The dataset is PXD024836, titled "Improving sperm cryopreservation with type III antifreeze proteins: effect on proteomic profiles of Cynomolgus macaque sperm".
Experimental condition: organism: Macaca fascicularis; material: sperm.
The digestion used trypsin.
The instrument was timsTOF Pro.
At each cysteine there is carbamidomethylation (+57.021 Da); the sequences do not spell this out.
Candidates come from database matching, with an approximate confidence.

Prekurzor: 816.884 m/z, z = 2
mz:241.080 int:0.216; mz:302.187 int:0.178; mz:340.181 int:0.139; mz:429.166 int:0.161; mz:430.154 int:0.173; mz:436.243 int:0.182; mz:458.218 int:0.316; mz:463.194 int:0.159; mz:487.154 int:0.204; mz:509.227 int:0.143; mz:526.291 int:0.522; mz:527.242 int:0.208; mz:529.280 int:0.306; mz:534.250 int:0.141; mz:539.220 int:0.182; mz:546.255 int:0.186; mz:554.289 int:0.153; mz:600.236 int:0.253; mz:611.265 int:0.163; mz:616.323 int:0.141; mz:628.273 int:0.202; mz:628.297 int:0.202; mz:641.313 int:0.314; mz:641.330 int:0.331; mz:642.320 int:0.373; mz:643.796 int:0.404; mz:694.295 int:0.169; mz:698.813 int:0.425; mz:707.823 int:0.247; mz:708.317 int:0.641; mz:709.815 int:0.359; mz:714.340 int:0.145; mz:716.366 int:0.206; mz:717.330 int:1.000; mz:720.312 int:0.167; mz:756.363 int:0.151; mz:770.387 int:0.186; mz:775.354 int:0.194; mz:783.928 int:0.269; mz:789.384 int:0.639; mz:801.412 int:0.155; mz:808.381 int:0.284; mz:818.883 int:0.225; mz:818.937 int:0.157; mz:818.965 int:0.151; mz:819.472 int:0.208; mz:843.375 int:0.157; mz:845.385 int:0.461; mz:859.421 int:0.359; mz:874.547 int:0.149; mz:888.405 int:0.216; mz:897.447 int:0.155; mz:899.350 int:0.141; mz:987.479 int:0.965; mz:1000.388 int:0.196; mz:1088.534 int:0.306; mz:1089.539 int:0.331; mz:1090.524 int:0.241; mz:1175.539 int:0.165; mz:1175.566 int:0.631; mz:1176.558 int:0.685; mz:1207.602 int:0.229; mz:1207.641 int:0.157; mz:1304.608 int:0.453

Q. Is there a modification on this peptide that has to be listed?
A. The answer is no.

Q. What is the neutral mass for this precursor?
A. In daltons, 1631.753, from (m/z − 1.00728) × 2.

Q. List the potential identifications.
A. SIQESTQAFDEHLK, 0.99

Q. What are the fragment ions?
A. 458.218 is b(4), 526.291 is y(4), 527.242 is b(5)-H2O, 628.297 is b(6)-H2O, 641.330 is y(5), 643.796 is y(11)-H2O²⁺, 707.823 is y(12)-H2O²⁺, 708.317 is y(12)-NH3²⁺, 756.363 is b(7)-H2O, 770.387 is y(6)-H2O, 808.381 is prec-NH3²⁺, 845.385 is b(8), 859.421 is y(7), 987.479 is y(8), 1088.534 is y(9), 1089.539 is y(9) 13C, 1175.566 is y(10), 1304.608 is y(11)

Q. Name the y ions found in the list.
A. y4, y5, y7, y8, y9, y10 and y11.

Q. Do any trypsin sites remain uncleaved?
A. Missed cleavages: none.